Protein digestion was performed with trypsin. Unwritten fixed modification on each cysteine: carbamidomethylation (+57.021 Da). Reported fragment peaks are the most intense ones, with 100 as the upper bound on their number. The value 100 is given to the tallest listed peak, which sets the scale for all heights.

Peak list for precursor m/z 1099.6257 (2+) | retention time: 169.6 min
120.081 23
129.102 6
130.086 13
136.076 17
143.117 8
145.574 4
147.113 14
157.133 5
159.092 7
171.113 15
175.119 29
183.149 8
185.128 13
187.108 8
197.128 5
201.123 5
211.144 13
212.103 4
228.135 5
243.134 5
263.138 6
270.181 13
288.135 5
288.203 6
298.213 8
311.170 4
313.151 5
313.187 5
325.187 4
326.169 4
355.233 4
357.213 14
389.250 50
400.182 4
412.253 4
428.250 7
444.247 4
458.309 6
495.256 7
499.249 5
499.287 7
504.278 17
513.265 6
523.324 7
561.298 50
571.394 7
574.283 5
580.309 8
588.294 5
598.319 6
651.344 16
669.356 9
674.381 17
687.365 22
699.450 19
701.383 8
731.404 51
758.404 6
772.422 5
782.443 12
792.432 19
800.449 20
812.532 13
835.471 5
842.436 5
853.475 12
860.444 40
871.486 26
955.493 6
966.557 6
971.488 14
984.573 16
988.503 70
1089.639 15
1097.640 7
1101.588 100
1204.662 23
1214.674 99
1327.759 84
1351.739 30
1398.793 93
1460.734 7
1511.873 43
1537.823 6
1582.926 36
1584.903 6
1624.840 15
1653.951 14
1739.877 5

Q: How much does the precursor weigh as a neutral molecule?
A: That works out to 2197.237 Da: (m/z − 1.00728) × 2.

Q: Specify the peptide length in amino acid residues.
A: Residue count: 22.

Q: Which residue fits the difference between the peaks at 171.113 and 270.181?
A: It works out to 99.068, which fits valine (V) (residue mass 99.068).

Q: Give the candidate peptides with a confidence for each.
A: GIVASTAALSILLQEGIGDTIR
Estimated probability: 95%

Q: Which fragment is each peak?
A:
m/z 175.119: y(1)
m/z 288.203: y(2)
m/z 389.250: y(3)
m/z 504.278: y(4)
m/z 561.298: y(5)
m/z 674.381: y(6)
m/z 731.404: y(7)
m/z 860.444: y(8)
m/z 988.503: y(9)
m/z 1101.588: y(10)
m/z 1214.674: y(11)
m/z 1327.759: y(12)
m/z 835.471: y(16)++
m/z 171.113: b(2)
m/z 270.181: b(3)
m/z 428.250: b(5)
m/z 871.486: b(10)
m/z 984.573: b(11)
m/z 842.436: y(8)-H2O
m/z 853.475: b(10)-H2O
m/z 966.557: b(11)-H2O
m/z 143.117: a(2)
m/z 201.123: LS internal
m/z 228.135: GIG internal
m/z 355.233: LLQ internal
m/z 357.213: TAAL internal
Probably mixed in: ALIYDSWFDNYLGALALVR, charge 2, m/z 1100.58; its peaks: b(2) 185.128, b(3) 298.213, y(4) 458.309, y(5) 571.394, y(7) 699.450, y(8) 812.532, y(10) 1089.639, y(11) 1204.662, y(12) 1351.739, y(13) 1537.823, y(14) 1624.840, y(15) 1739.877